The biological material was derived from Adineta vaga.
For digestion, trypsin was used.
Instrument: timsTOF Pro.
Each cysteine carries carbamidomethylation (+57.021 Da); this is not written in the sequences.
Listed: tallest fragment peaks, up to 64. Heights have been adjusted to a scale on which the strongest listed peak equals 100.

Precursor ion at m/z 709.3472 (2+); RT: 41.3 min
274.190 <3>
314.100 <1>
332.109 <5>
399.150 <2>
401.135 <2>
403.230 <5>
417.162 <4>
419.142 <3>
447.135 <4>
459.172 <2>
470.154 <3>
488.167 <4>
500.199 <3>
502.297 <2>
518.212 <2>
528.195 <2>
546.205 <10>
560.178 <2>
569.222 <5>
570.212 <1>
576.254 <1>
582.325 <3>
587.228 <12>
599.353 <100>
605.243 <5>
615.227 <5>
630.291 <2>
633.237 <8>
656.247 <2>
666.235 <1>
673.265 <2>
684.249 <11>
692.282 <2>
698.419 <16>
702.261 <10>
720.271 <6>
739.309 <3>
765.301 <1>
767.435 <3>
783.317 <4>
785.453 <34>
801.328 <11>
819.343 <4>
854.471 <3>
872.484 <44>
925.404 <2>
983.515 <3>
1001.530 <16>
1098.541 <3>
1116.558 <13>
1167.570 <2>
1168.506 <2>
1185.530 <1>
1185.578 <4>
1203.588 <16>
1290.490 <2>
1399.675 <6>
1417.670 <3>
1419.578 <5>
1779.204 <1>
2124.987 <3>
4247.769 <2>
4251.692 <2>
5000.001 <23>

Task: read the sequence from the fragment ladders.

Neutral precursor mass: 1416.680 Da, from m/z 709.3472 at charge 2+.

y series, read from the C-terminus, beginning at water plus a proton (19.018):
y2 274.190: +255.172 = a gap that could be R + V
y3 403.230: +129.040 = E
y4 502.297: +99.067 = V
y5 599.353: +97.056 = P
y6 698.419: +99.066 = V
y7 785.453: +87.034 = S
y8 872.484: +87.031 = S
y9 1001.530: +129.046 = E
y10 1116.558: +115.028 = D
y11 1203.588: +87.030 = S
Delta (MH+ - last y): 214.10 = a gap that could be D + V

b fragments, read from the N-terminus, starting with one proton (1.007):
b? 417.162: +416.155 = residues not identified by this step
b? 546.205: +129.043 = E
b? 633.237: +87.032 = S
b? 720.271: +87.034 = S
b? 819.343: +99.072 = V

Reading, N- to C-terminus: {214.10}SDESSVPVE{255.172} (unresolved stretches are given as masses).

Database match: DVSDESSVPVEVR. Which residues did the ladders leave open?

214.10: DV, 214.095 by calculation
255.172: VR, 255.170 by calculation
Whole peptide: calculated 1416.673 Da, measured 1416.680.

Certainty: 99%
Annotation: 599.353 is y5, 872.484 is y8, 785.453 is y7, 1001.530 is y9, 698.419 is y6, 1203.588 is y11, 1116.558 is y10, 801.328 is b8-H2O, 546.205 is b5, 702.261 is b7-H2O, 633.237 is b6, 720.271 is b7, 615.227 is b6-H2O, 403.230 is y3, 605.243 is a6, 332.109 is internal SDE, 417.162 is b4, 819.343 is b8, 1185.578 is y11-H2O, 274.190 is y2, 1098.541 is y10-H2O, 582.325 is y5-NH3, 854.471 is y8-H2O, 767.435 is y7-H2O, 419.142 is internal SDES, 983.515 is y9-H2O, 528.195 is b5-H2O, 399.150 is b4-H2O, 502.297 is y4, 518.212 is a5, 314.100 is internal SDE-H2O